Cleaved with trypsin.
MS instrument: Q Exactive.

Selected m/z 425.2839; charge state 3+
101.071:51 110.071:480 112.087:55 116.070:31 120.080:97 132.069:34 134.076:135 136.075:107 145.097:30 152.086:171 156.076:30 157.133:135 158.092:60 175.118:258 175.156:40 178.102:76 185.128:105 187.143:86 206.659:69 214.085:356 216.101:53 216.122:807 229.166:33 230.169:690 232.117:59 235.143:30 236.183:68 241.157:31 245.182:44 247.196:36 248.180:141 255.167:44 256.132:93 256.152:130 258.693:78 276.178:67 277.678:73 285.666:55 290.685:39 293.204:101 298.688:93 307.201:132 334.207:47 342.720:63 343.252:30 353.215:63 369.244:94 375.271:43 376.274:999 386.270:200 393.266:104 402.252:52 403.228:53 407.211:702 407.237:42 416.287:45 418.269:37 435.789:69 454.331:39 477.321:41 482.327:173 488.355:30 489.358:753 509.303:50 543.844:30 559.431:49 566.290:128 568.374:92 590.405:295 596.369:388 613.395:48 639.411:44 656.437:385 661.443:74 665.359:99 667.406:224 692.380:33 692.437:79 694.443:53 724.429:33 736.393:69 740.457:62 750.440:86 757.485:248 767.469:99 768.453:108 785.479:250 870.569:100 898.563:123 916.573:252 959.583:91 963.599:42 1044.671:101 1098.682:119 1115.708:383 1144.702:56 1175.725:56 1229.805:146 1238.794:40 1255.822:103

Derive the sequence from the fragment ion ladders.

With a charge of 3+, the precursor at m/z 425.2839 amounts to 1272.830 Da as a neutral molecule.

y ladder, starting at 19.018 for water plus a proton, read from the C-terminus:
y1 376.274: +357.256 = K(+229.16)
y2 489.358: +113.084 = L/I
y3 590.405: +101.047 = T
y4 661.443: +71.038 = A
Remaining mass between the last y ion and MH+: 612.39 = a stretch of undetermined residues

We read the b series from the N-terminus, starting from a proton (1.007):
b1 386.270: +385.263 = R with the terminal +229.16
b3 613.395: +227.125 = a gap, perhaps A + R, or L/I + N, or Q + V
b5 785.479: +172.084 = a gap, perhaps A + T
b6 898.563: +113.084 = L/I
Taking water and the last b ion from MH+ leaves 357.26 = K(+229.16)

From these steps alone: [+229.1629]-R<227.125>ATLK[+229.1629]. Leu and Ile weigh the same, so both are written L.

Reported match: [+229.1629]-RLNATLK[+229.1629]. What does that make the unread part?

227.125: LN, 227.127 by calculation
Its calculated mass is 1272.828 Da, and the precursor gives 1272.830.

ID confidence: confident
Annotation: y1 = 376.274 | y2 = 489.358 | y2(2+) = 245.182 | y3 = 590.405 | y4 = 661.443 | b1 = 386.270 | b3 = 613.395 | b3(2+) = 307.201 | b4(2+) = 342.720 | b5 = 785.479 | b6 = 898.563 | b2-17 = 482.327 | b3-17 = 596.369 | b3-17(2+) = 298.688 | b4-17 = 667.406 | b4-17(2+) = 334.207 | b5-18 = 767.469 | b5-17 = 768.453 | a5 = 757.485 | a6 = 870.569 | immonium R-17 = 112.087 | tag ion = 230.169